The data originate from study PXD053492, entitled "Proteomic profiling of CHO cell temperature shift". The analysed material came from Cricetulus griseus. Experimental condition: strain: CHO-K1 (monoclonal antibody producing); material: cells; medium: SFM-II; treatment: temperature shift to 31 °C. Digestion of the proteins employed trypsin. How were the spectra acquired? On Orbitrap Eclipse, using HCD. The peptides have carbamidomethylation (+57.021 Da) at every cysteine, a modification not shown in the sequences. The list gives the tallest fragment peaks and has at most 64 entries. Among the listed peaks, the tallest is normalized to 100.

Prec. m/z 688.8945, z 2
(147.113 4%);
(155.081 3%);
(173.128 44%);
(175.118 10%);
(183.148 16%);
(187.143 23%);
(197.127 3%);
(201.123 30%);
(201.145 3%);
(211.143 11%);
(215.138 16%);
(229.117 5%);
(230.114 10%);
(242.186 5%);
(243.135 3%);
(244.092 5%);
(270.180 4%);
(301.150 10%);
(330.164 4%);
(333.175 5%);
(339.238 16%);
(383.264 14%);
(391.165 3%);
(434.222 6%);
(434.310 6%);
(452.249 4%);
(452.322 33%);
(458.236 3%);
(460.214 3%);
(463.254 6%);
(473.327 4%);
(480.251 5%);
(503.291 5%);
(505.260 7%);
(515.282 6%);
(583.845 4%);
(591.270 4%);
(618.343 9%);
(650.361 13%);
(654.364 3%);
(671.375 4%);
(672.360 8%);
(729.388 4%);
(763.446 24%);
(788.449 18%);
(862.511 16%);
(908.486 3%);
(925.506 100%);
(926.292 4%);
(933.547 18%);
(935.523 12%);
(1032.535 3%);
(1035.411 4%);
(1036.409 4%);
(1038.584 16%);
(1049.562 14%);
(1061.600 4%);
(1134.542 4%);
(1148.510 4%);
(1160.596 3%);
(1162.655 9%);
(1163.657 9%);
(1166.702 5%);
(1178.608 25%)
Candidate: TITQAVIFLNTR, tentative; else TITQAVIFINTR, tentative
The sequence fits with Ile and with Leu.
Fragment ions for the first candidate: 763.446 -> y6 | 187.143 -> a2 | 933.547 -> y8 | 862.511 -> y7 | 215.138 -> b2 | 650.361 -> y5 | 301.150 -> internal TQA | 175.118 -> y1 | 1163.657 -> y10 isotope | 1162.655 -> y10 | 515.282 -> b5 | 503.291 -> y4 | 1061.600 -> y9 | 197.127 -> b2-H2O